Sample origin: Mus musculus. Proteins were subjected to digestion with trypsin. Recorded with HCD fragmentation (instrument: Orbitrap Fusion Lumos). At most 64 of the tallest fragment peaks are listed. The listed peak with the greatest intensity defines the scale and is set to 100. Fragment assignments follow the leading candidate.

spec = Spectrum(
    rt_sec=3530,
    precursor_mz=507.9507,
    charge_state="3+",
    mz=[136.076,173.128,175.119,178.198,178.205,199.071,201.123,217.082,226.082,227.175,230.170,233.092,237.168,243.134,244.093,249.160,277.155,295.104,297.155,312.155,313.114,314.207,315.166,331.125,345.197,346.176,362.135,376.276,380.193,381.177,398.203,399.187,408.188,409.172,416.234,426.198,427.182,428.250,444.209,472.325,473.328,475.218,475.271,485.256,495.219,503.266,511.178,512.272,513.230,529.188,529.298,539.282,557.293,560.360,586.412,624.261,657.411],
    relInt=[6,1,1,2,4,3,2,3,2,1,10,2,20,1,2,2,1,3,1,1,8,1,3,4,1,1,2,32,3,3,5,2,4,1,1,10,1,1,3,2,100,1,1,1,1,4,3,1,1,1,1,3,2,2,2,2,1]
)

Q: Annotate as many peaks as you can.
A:
- 473.328: y2
- 376.276: y1
- 237.168: y2^2
- 230.170: intact tag
- 426.198: b4-H2O
- 313.114: b3-H2O
- 136.076: Y immonium
- 331.125: b3
- 217.082: int SE
- 444.209: b4
- 199.071: int SE-H2O
- 315.166: int NSL
- 539.282: b5-H2O
- 557.293: b5
- 586.412: y3
- 226.082: b2-H2O
- 249.160: int LY-CO
- 244.093: b2
- 201.123: int SL
- 314.207: int SLL
- 277.155: int LY
- 297.155: int NSL-H2O
- 529.298: a5
- 227.175: int LL
- 173.128: int SL-CO
- 243.134: int EI
- 428.250: int NSLL
- 427.182: b4-NH3

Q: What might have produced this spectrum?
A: ENSLLYSEIPK(tmt) (prob. 0.99)

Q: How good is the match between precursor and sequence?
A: Since the calculated m/z is 507.9502, the error works out to +0.9 ppm.

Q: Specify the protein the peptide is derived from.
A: Dipeptidyl peptidase 9 (Dpp9, Q8BVG4), residues 82 to 92.

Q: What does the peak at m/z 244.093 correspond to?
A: Assignment for m/z 244.093: b2, i.e. the first 2 residues (EN), charge 1+.

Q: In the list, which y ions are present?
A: y1, y2 and y3.